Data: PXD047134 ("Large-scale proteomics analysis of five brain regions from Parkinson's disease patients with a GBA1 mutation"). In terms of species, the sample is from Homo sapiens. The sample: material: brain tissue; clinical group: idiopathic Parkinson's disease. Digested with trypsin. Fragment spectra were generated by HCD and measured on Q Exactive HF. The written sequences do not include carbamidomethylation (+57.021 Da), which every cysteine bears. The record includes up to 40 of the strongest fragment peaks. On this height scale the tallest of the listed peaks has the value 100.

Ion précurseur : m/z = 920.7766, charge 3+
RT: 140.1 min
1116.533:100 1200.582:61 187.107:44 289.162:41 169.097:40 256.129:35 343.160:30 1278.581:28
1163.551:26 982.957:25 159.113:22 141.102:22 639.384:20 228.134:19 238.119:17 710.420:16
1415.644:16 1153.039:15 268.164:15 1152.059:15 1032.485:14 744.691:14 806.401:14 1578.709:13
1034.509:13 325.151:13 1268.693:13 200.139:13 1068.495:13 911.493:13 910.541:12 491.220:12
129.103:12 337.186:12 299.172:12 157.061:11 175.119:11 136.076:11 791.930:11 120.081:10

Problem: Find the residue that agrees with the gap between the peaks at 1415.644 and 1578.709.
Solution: A residue mass of 163.063, that of tyrosine (Y), matches the observed gap of 163.065.

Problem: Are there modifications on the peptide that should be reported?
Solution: Yes, the peptide carries deamidation on N15.

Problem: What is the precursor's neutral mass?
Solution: Neutral mass = 3 × (m/z − 1.00728) = 2759.308 Da.

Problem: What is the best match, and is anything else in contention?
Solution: VSSSPAPAVSWLYHN[+0.9840]EEVTTISDNR
Estimated confidence: very high, 99%

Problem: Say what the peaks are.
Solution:
1116.533,y19^2
1200.582,y21^2
187.107,b2
289.162,y2
169.097,b2-H2O
256.129,b3-H2O
343.160,b4-H2O
1278.581,y11
1163.551,y10
982.957,y16^2
159.113,a2
1415.644,y12
268.164,internal-PAV
1152.059,y20^2
1032.485,y17^2
806.401,y7
1578.709,y13
1034.509,y9
491.220,y4
337.186,internal-PAPA
175.119,y1
136.076,imm(Y)

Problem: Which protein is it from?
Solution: Neural cell adhesion molecule 2 (NCAM2, O15394), residues 138 to 162.

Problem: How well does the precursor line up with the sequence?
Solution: With a calculated m/z of 920.7752, the error comes to +1.5 ppm.

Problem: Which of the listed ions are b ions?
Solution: b2.

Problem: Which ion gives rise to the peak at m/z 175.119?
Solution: Peak m/z 175.119 -> y1: the last residue (R), charge 1+.